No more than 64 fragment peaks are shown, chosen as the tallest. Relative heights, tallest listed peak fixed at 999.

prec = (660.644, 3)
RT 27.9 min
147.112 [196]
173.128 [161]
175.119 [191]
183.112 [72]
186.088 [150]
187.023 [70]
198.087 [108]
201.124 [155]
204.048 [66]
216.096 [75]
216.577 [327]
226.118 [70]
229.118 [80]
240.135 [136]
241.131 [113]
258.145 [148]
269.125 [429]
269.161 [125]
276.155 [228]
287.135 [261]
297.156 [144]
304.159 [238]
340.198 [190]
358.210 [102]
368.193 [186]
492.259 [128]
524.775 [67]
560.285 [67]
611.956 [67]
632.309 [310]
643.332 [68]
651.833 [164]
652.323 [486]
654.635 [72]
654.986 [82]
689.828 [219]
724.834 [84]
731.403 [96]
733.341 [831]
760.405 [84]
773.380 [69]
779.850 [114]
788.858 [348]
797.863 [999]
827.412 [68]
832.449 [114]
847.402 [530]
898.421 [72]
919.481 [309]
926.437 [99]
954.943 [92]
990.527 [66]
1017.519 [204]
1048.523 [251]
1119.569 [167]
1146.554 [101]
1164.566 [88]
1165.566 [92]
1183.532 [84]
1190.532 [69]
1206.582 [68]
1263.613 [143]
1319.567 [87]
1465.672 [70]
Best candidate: AGGTVESDGSAESTGRLEEK
ID confidence: 99%
Alternatives: -
Mods: none
Molecular formula: C78H130N24O36
Theoretical neutral mass: 1978.9080 Da
Matched intensity: 65%
Neutral mass: 1978.910 Da
Stretches of unproven order: G15-E18
Fragment matches: 797.863 -> y15++, 733.341 -> y14++, 847.402 -> y16++, 269.125 -> b4-H2O, 788.858 -> y15-H2O++, 632.309 -> y12++, 919.481 -> y8, 287.135 -> b4, 1048.523 -> y9, 276.155 -> y2, 689.828 -> y13++, 147.112 -> y1, 368.193 -> b5-H2O, 1119.569 -> y10, 173.128 -> int(TV-CO), 201.124 -> int(TV), 186.088 -> b3, 258.145 -> y2-H2O, 1263.613 -> y12, 832.449 -> y7, 779.850 -> b17-NH3++, 198.087 -> int(GGT-H2O), 926.437 -> y18++, 731.403 -> y6, 954.943 -> y19++, 724.834 -> y14-NH3++, 229.118 -> int(VE), 216.096 -> int(GGT), 183.112 -> int(TV-H2O), 654.635 -> parent-H2O+++, 1465.672 -> y14, 1206.582 -> y11, 524.775 -> y9++, 560.285 -> y10++

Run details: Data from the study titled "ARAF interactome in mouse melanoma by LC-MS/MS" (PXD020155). Species of origin: Mus musculus. Conditions of this sample: strain: NRAS-mutated mouse melanoma cells; material: cultured melanoma cells; medium: HAM F-12 with 10% fetal bovine serum; extract: anti-ARAF immunoprecipitation, on-bead tryptic digest. Proteolytic enzyme: trypsin. Fragmentation: HCD; instrument: Q Exactive HF-X.